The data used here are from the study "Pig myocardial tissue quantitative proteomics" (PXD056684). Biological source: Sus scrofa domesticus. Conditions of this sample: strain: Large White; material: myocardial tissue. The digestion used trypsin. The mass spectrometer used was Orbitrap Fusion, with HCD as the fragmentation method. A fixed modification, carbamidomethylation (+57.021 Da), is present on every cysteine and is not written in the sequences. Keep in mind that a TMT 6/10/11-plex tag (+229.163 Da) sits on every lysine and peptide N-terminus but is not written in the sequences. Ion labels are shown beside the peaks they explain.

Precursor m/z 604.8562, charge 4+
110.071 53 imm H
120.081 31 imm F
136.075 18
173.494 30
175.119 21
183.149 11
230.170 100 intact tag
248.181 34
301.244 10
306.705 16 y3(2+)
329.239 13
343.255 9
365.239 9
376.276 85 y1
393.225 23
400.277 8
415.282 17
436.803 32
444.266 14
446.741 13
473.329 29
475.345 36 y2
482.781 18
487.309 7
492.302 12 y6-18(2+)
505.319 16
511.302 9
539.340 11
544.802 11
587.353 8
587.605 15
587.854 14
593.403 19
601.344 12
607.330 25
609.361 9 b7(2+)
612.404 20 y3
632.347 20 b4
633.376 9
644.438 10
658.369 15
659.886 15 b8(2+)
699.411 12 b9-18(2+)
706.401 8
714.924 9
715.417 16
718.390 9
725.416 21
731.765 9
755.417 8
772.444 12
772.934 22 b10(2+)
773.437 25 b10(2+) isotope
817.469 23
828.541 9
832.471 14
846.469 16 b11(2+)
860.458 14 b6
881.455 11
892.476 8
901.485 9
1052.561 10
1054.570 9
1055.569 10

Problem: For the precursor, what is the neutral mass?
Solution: 2415.396 Da, from (m/z − 1.00728) × 4.

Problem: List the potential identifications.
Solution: SSLDLDKTPEFLHVK
Estimated confidence: 99%